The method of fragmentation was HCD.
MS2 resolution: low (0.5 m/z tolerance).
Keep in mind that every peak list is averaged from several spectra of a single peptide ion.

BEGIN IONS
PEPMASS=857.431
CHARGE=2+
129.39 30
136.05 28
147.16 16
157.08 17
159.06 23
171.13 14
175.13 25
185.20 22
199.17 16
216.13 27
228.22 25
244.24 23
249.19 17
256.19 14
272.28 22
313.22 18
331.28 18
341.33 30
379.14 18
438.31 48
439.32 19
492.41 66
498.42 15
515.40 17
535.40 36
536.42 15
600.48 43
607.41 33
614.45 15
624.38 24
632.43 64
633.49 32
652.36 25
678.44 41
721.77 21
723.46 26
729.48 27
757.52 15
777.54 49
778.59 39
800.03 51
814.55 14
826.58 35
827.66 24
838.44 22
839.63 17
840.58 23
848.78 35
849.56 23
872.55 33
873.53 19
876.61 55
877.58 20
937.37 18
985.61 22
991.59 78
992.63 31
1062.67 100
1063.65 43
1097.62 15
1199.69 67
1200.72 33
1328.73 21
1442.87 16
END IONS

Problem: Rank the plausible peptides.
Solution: SALNEHADVVADLFGR - confident

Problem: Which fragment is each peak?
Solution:
mz,ion
1062.67,y10
991.59,y9
1199.69,y11
492.41,y4
876.61,y8
777.54,y7
1063.65,y10 iso1
600.48,y11++
678.44,y6
848.78,parent-H2O++
1200.72,y11 iso1
607.41,y5
992.63,y9 iso1
723.46,b7
652.36,b6
175.13,y1
624.38,a6
244.24,a3
159.06,b2
272.28,b3
838.44,b8
1328.73,y12
877.58,y8 iso1
515.40,b5
1442.87,y13
498.42,b5-NH3

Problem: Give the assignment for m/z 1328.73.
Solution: m/z 1328.73 is assigned as y12, that is, the last 12 residues (EHADVVADLFGR), charge 1+.

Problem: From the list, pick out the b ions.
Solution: b2, b3, b5, b6, b7 and b8.

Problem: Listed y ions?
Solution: y1, y4, y5, y6, y7, y8, y9, y10, y11, y12 and y13.

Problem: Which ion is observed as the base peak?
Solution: At m/z 1062.67 the ion is y10, which denotes the last 10 residues (ADVVADLFGR), charge 1+.